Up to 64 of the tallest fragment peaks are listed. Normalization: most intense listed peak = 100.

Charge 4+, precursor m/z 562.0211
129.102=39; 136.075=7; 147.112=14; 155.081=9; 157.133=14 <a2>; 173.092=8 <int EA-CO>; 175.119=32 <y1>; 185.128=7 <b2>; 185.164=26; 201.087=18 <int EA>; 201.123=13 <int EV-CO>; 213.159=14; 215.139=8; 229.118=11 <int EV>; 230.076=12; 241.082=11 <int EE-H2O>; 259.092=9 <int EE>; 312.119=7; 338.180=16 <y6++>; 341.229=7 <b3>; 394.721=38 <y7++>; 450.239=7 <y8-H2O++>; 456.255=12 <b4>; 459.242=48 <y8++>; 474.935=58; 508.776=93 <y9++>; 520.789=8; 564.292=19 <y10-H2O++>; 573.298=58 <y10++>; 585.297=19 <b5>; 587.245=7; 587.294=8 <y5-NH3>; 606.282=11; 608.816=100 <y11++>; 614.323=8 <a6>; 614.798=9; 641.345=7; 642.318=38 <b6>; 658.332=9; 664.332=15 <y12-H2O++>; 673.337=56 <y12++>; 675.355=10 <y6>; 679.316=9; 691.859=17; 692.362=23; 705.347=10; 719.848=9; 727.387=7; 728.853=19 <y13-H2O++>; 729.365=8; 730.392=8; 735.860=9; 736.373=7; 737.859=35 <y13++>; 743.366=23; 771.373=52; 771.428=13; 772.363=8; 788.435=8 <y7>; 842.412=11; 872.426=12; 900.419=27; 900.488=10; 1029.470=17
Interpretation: ALRDEGEEEAEVELAESGRR (confidence 99%)
Mods: none; Elemental formula: C90H149N29O38; Precursor error: -2.9 ppm; Intensity explained: 58%; Protein match: Myosin-14 (MYH14, Q7Z406); Location: 69-88; Protein's organism: Homo sapiens; Neutral mass: 2244.055 Da; Order not fixed by the main ion series: A1-L2, A15-R19

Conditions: The sample was prepared from Homo sapiens. Recorded for this sample: clinical group: histologically normal; time: fetal; material: gut; extract: basic reversed-phase peptide fractionation; method: basic reversed-phase fractionation, LTQ Orbitrap Elite; fraction: 07. Ions fragmented via HCD.